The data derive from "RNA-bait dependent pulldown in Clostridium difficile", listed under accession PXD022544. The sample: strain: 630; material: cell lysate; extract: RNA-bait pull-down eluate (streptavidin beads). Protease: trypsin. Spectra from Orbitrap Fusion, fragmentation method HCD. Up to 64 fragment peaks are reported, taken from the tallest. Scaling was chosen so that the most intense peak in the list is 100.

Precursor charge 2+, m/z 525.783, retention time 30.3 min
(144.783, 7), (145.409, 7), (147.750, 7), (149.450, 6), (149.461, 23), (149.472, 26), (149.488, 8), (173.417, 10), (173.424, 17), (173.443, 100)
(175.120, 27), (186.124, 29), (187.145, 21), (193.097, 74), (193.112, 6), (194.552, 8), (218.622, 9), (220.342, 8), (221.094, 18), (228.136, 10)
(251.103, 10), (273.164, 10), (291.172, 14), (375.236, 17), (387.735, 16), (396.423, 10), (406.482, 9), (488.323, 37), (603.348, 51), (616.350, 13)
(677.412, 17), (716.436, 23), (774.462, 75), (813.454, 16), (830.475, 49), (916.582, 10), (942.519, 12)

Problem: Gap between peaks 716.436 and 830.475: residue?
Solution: Subtraction gives 114.039, which matches the residue mass of asparagine (N) (114.043).

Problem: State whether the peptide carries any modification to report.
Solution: None.

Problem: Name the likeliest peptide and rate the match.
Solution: GYNLDILSR 0.99

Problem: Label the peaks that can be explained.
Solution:
ion	m/z
y1+	175.12
a2+	193.10
b2+	221.09
y3+	375.24
y4+	488.32
y5+	603.35
y6+	716.44
y7-NH3+	813.45
y7+	830.48

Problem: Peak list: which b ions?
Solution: b2.

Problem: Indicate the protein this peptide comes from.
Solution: Peptidase, M24 family (CD630_22610, Q185D0), residues 446 to 454.